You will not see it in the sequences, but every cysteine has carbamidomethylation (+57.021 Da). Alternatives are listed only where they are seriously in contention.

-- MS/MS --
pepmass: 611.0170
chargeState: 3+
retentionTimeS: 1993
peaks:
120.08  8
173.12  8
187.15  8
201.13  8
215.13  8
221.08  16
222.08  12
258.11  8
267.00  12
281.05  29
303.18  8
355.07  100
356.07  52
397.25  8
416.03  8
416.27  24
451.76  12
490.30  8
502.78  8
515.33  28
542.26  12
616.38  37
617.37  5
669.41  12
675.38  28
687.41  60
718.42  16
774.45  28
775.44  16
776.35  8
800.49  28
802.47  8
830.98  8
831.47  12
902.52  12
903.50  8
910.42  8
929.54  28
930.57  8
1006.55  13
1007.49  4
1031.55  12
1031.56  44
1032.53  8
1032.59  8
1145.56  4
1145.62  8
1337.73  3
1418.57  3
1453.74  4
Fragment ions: 303.18 is y2 +QR; 416.27 is y3 +L; 515.33 is y4 +V; 616.38 is y5 +T; 687.41 is y6 +A; 800.49 is y7 +I; 929.54 is y8 +E; 490.30 is b4; 675.38 is b6 +AN; 774.45 is b7 +V; 902.52 is b8 +Q; 451.76 is b8 2+; 1031.55 is b9 +E; 669.41 is y6-H2O; 258.11 is internal QE; 120.08 is Imm-F
Top candidate: KTLFANVQEIATVLQR, probability 0.99
Modifications: none
Molecular formula: C82H139N23O24
Theoretical neutral mass: 1830.0363 Da
Precursor mass error: -3.9 ppm
Bond coverage: 10 of 15

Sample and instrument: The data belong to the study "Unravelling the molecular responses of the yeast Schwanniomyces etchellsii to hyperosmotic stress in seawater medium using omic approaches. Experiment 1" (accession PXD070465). The sample: organism: Schwanniomyces etchellsii; strain: CECT 11406; material: yeast cells. Protein cleavage by trypsin. MS instrument: TripleTOF 6600+.